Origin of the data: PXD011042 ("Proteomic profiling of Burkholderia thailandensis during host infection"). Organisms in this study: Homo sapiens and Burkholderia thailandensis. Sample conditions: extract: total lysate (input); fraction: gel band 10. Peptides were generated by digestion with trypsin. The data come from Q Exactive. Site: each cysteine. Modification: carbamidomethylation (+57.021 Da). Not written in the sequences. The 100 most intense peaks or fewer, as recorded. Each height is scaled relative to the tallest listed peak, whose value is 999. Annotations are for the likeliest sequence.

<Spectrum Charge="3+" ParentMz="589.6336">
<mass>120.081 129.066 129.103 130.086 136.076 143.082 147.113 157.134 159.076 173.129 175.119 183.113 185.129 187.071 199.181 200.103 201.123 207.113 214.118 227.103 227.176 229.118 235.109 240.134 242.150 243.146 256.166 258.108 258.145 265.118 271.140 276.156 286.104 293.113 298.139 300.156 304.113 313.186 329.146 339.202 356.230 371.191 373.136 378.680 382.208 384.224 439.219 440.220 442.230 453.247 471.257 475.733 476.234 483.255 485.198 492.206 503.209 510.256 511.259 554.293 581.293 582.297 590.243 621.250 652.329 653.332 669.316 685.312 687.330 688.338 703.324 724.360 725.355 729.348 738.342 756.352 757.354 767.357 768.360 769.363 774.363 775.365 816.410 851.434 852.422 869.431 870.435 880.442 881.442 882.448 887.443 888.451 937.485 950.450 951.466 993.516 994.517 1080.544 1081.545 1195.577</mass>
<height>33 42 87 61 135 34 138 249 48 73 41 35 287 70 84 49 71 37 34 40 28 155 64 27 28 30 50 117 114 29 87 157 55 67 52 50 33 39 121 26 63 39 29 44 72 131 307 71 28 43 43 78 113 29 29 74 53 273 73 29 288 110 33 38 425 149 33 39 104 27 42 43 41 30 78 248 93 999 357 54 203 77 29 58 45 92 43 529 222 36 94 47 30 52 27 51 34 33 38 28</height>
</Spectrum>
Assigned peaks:
ion	m/z
y1	147.113
y2	276.156
y3	439.219
y4	510.256
y5	581.293
y6	652.329
y7	767.357
y8	880.442
y9	993.516
y11	1195.577
b2	185.129
b3	256.166
b4	313.186
b5	384.224
b6	471.257
b8	687.330
b9	774.363
b10	887.443
y1-H2O	129.103
y1-NH3	130.086
y2-H2O	258.145
b6-H2O	453.247
b7-H2O	554.293
b8-H2O	669.316
b10-H2O	869.431
a2	157.134
a5	356.230
AG internal	129.066
AA internal	143.082
AS internal	159.076
SL-CO internal	173.129
SL-H2O internal	183.113
DA internal	187.071
LL-CO internal	199.181
AAG internal	200.103
SL internal	201.123
AY-CO internal	207.113
AAA internal	214.118
LL internal	227.176
LD internal	229.118
AY internal	235.109
DAA internal	258.108
YE-CO internal	265.118
AAGA internal	271.140
STD-H2O internal	286.104
YE internal	293.113
LDA internal	300.156
STD internal	304.113
DAAA internal	329.146
LDAA internal	371.191
Imm-Y	136.076
y3 isotope	440.220
y4 isotope	511.259
y5 isotope	582.297
y6 isotope	653.332
b8 isotope	688.338
y7 isotope	768.360
y7 2nd isotope	769.363
b9 isotope	775.365
b10-H2O isotope	870.435
y8 isotope	881.442
y8 2nd isotope	882.448
b10 isotope	888.451
y9 isotope	994.517
Match: LAAGASTDSLLDAAAYEK
Chance of being right: 99%
Explained intensity: 81%
Cleavages seen: 16 of 17
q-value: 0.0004
Species: Burkholderia thailandensis
Order not fixed by the main ion series: L1-A2